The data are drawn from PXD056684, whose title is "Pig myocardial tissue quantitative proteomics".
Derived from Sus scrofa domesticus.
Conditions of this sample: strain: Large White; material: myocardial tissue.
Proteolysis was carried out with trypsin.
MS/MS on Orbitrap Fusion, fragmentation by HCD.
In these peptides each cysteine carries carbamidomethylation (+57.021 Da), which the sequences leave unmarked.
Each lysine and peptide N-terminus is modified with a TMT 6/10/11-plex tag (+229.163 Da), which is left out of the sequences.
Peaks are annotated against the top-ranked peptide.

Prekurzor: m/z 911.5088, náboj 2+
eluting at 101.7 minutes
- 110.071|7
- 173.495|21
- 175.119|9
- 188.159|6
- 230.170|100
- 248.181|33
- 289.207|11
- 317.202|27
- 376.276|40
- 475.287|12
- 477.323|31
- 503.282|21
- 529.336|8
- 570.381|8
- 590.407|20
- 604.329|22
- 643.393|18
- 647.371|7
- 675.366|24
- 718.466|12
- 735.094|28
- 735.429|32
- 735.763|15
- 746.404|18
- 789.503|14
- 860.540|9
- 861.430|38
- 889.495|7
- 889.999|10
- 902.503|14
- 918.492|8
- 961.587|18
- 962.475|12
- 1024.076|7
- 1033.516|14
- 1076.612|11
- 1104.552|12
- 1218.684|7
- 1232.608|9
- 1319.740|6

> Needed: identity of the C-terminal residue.
That is lysine (K).

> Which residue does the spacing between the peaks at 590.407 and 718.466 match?
Spacing 128.059 -> glutamine (Q), residue mass 128.059.

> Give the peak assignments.
- y1, 376.276
- y2, 477.323
- y3, 590.407
- y4, 718.466
- y5, 789.503
- y6, 860.540
- y7, 961.587
- y8, 1076.612
- y10, 1218.684
- y11, 1319.740
- b1, 317.202
- b2, 503.282
- b3, 604.329
- b4, 675.366
- b5, 746.404
- b6, 861.430
- b7, 962.475
- b8, 1033.516
- b9, 1104.552
- b10, 1232.608
- a1, 289.207
- a2, 475.287
- a4, 647.371
- precursor-18^2, 902.503
- intact tag, 230.170

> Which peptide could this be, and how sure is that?
SWTAADTAAQITK [very high]